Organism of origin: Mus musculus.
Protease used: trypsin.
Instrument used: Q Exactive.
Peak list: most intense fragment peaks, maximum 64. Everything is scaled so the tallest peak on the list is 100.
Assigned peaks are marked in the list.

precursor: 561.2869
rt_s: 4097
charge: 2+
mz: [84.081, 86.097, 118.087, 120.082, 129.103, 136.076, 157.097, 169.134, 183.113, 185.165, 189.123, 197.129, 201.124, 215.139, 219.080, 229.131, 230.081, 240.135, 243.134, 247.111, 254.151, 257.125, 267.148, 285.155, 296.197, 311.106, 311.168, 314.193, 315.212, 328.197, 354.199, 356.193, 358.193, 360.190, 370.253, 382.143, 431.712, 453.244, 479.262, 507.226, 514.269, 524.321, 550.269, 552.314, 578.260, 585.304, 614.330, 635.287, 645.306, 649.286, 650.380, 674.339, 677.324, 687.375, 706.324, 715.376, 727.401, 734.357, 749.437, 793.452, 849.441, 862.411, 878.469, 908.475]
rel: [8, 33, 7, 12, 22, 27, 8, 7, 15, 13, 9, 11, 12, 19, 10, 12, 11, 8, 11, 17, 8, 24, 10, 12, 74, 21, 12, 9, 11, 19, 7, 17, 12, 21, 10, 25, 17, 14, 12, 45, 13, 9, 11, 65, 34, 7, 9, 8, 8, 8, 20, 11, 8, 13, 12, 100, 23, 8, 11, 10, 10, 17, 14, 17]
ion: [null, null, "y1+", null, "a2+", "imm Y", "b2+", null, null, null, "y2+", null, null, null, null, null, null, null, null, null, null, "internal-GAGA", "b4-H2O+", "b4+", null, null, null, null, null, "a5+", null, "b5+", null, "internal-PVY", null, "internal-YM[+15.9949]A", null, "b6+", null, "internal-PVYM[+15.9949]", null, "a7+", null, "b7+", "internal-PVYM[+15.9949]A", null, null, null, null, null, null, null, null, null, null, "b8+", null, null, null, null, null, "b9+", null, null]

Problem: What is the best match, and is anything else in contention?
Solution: {"VGAGAPVYM[+15.9949]AAV": "firm"}

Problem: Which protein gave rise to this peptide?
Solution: Histone H2A type 2-A (Hist2h2aa1, Q6GSS7), residues 44 to 55 (shared; other genes: 2).